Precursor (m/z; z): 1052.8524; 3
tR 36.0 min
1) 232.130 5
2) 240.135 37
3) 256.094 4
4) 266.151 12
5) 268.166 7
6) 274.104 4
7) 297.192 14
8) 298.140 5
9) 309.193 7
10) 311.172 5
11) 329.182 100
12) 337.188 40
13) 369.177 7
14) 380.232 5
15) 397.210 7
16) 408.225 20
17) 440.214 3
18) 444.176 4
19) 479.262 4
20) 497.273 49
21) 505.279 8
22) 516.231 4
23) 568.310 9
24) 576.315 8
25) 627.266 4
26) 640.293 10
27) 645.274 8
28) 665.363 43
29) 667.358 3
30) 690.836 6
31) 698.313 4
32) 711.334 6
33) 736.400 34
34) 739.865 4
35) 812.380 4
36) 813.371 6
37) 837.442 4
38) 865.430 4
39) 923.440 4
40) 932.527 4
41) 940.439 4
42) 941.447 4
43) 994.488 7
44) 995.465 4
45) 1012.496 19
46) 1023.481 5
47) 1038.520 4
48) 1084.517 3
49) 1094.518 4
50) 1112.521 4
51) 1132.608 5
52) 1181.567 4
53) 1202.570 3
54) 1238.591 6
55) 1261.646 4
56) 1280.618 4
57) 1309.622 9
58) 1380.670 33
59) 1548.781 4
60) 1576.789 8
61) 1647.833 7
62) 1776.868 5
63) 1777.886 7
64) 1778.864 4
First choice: GSEIEEPAKAPEAAPVAEGADATQTAPAPAPAAA, very high
Molecular formula: C135H214N36O51
Monoisotopic mass: 3155.5259 Da
Error: +3.0 ppm
Explained intensity: 81%
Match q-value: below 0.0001
Interpreted peaks: 232.130 (y3), 240.135 (int(AAP)), 256.094 (b3-H2O), 266.151 (int(PAP)), 268.166 (int(APV)), 274.104 (b3), 297.192 (int(PAK)), 298.140 (int(EPA)), 311.172 (y4-H2O), 329.182 (y4), 337.188 (int(APAP)), 369.177 (b4-H2O), 397.210 (int(PVAE)), 408.225 (int(PAPAA)), 497.273 (y6), 505.279 (int(PAPAPA)), 516.231 (b5), 568.310 (y7), 627.266 (b6-H2O), 645.274 (b6), 665.363 (y8), 690.836 (b14^2), 736.400 (y9), 813.371 (b8), 837.442 (y10), 994.488 (b10-H2O), 995.465 (b10-NH3), 1012.496 (b10), 1202.570 (b25-NH3^2), 1238.591 (b12), 1309.622 (b13), 1380.670 (b14), 1576.789 (b16), 1647.833 (b17), 1776.868 (b18), 1777.886 (b18+i)

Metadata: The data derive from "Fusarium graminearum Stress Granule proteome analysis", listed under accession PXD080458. Taxonomy: Fusarium graminearum. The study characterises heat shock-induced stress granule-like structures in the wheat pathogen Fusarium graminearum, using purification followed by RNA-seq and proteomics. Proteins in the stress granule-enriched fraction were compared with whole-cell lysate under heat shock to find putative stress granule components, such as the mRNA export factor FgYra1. Experimental condition: extract: stress granule-enriched fraction. Proteins were digested with trypsin. These spectra were measured on Q Exactive.